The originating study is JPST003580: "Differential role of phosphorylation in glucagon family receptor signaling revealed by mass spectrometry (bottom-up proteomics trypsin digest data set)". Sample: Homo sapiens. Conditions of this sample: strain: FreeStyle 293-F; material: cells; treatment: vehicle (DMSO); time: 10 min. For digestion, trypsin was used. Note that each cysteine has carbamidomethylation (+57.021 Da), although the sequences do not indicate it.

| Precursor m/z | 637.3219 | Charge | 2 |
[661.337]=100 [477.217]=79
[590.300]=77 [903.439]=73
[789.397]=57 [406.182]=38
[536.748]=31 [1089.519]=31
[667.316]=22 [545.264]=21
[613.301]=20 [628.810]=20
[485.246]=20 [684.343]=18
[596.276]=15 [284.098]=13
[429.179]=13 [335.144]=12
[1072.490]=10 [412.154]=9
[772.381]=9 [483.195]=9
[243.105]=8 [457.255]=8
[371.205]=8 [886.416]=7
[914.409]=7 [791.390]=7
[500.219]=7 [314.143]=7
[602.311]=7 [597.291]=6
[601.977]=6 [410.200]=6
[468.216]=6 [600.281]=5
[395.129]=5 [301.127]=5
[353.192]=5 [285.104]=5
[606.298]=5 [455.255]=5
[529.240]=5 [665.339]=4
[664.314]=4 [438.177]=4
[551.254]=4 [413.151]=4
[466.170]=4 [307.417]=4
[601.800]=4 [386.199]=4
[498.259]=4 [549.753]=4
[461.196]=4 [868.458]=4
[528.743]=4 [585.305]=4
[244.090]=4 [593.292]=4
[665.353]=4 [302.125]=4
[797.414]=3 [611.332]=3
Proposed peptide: ALWNQALAACR - very high
Calculated mass: 1272.6397 Da; Precursor error: -8.2 ppm; Share of listed intensity explained: 80%; Protein match: Gastric inhibitory polypeptide receptor (GIPR, P48546); Residues: 207-217; Species: Homo sapiens; Precursor neutral mass: 1272.629 Da; Residues whose order the peaks leave open: C10-R11
Matched peaks:
- NQ internal, 243.105
- WN internal, 301.127
- NQA internal, 314.143
- y2, 335.144
- b3-H2O, 353.192
- b3, 371.205
- y3, 406.182
- b4-NH3, 468.216
- y4, 477.217
- b4, 485.246
- WNQA internal, 500.219
- y9-NH3^2, 536.748
- y9^2, 545.264
- a5, 585.305
- y5, 590.300
- y10-NH3^2, 593.292
- b5-NH3, 596.276
- y10^2, 601.800
- b5, 613.301
- prec-NH3^2, 628.810
- y6, 661.337
- b6-NH3, 667.316
- b6, 684.343
- y7-NH3, 772.381
- y7, 789.397
- b7, 797.414
- b8, 868.458
- y8-NH3, 886.416
- y8, 903.439
- y9-NH3, 1072.490
- y9, 1089.519